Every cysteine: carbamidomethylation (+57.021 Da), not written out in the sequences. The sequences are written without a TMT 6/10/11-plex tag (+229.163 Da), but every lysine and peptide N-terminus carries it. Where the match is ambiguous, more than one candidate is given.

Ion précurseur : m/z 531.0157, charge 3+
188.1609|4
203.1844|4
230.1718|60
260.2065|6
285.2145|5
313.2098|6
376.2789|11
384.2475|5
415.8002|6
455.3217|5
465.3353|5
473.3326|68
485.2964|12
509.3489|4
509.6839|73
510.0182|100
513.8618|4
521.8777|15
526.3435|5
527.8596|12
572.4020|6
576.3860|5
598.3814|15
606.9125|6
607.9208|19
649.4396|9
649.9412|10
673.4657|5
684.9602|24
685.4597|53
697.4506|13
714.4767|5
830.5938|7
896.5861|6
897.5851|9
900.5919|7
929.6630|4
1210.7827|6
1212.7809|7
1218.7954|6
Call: MSITKVPK, 98%
Chemical formula: C64[13C]12H134N13[15N]3O17S
Monoisotopic mass: 1590.0147 Da
Precursor mass error: +6.6 ppm
Share of listed intensity explained: 26%
Cleavages seen: 4 of 7
Species: Desulfitobacterium hafniense
Residues whose order the peaks leave open: M1-T4
Ion assignments:
| m/z | ion |
|---|---|
| 230.1718 | whole tag |
| 376.2789 | y1 |
| 455.3217 | y2-H2O |
| 465.3353 | y4++ |
| 473.3326 | y2 |
| 572.4020 | y3 |
| 606.9125 | y7-H2O++ |
| 929.6630 | y4 |

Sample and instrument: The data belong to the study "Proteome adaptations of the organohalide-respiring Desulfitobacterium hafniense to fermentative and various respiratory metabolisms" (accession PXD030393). Sample: Desulfitobacterium hafniense DCB-2. Conditions of this sample: strain: DCB-2; material: cells; extract: OFF-Gel peptide fraction; fraction: 12. The protease used was trypsin. Instrument: Orbitrap Fusion Lumos (fragmentation by HCD).